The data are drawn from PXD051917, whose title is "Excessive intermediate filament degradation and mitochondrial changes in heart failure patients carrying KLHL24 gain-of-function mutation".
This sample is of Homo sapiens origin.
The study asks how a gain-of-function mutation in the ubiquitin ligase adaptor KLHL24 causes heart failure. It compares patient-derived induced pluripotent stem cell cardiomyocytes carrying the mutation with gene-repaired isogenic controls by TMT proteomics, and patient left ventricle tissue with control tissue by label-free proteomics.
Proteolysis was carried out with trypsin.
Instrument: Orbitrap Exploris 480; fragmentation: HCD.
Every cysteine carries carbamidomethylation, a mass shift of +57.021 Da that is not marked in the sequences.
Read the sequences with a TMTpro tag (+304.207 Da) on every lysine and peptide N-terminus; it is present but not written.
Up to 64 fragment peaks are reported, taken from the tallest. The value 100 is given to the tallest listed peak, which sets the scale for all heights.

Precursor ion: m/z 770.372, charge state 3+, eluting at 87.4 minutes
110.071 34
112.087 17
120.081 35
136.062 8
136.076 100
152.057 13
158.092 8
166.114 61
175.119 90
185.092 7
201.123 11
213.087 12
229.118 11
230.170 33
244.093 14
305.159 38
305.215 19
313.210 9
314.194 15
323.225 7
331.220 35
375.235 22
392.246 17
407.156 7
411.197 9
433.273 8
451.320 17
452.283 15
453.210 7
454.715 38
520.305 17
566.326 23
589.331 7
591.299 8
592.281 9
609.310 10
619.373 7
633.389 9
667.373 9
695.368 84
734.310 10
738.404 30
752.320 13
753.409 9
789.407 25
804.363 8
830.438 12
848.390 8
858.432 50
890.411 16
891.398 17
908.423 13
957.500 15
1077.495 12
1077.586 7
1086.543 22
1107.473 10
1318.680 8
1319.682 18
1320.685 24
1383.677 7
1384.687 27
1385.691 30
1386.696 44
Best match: FNEYVEVTDSPDYDRR
Est. probability: 99%
Mods: only the fixed ones
Monoisotopic mass: 2308.0932 Da
Share of listed intensity explained: 65%
Protein match: Phosphatase and actin regulator 2 (PHACTR2, O75167)
Residues: 576-591
Protein's organism: Homo sapiens
Fragment annotation: 136.076 is immonium Y | 175.119 is y_1 | 695.368 is b_3 | 166.114 is y_2²⁺ | 858.432 is b_4 | 305.159 is y_4²⁺ | 454.715 is y_7²⁺ | 120.081 is immonium F | 331.220 is y_2 | 566.326 is b_2 | 1086.543 is b_6 | 305.215 is cleaved tag | 112.087 is immonium R-NH3 | 891.398 is y_7-NH3 | 890.411 is y_7-H2O | 452.283 is b_1 | 314.194 is y_2-NH3 | 957.500 is b_5 | 244.093 is internal NE | 908.423 is y_7 | 213.087 is internal PD | 830.438 is a_4 | 201.123 is internal VT | 229.118 is internal VE | 609.310 is y_4 | 1107.473 is y_9-NH3 | 411.197 is y_6²⁺ | 667.373 is a_3 | 592.281 is y_4-NH3 | 313.210 is y_2-H2O | 591.299 is y_4-H2O | 804.363 is y_6-NH3 | 158.092 is y_1-NH3 | 185.092 is internal SP | 407.156 is internal NEY | 1383.677 is b_9-H2O